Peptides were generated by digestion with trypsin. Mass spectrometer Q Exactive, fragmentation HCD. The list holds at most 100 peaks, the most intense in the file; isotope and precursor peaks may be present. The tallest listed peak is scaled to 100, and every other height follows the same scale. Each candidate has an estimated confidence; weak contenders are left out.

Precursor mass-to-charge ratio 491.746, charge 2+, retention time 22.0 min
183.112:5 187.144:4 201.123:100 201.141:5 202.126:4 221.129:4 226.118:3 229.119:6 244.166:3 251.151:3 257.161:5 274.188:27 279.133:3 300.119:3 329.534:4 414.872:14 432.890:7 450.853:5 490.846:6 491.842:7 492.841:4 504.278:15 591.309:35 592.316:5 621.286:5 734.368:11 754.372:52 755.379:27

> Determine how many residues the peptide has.
The peptide is 8 residues long.

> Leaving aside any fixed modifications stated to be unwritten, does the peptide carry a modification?
None to report.

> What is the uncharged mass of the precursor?
981.477 Da, the result of (m/z minus 1.00728) times 2.

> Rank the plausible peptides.
DIYSTEVR (prob. 99%)

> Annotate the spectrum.
y2 274.188, y4 504.278, y5 591.309, y6 754.372, b2 229.119, y2-NH3 257.161, a2 201.123, a2 M+1 202.126, y5 M+1 592.316, y6 M+1 755.379